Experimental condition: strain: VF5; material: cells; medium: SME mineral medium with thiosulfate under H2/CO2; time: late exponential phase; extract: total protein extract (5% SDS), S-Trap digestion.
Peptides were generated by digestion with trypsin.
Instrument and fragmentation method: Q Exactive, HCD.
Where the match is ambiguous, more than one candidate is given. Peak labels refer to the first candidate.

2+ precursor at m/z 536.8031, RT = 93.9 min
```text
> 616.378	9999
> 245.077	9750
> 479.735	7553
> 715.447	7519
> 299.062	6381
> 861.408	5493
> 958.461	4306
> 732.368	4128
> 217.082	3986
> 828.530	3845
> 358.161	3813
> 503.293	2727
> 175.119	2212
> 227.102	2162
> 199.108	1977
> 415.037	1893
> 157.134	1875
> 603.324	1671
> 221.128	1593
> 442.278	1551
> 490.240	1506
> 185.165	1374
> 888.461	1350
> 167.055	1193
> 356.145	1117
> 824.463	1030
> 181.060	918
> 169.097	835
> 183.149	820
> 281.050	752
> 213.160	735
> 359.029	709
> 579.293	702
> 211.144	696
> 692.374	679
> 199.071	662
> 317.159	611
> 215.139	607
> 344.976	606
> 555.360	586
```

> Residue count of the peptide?
It has 9 residues.

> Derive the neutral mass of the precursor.
By the relation M = (m/z − 1.00728) × 2, M is 1071.592 Da.

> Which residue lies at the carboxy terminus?
Arginine, symbol R.

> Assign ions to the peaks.
y1 (175.119), y4 (503.293), y5 (616.378), y6 (715.447), y7 (828.530), b2 (245.077), b3 (358.161), a2 (217.082), int(LV-CO) (185.165), int(LV) (213.160), int(TI) (215.139)

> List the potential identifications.
DELVINTIR, 0.99

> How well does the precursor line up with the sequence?
theoretical_mz=536.8035; error=-0.7 ppm.

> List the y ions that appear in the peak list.
y1, y4, y5, y6 and y7.

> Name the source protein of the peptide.
Transketolase (tkt, O67642), residues 34 to 42.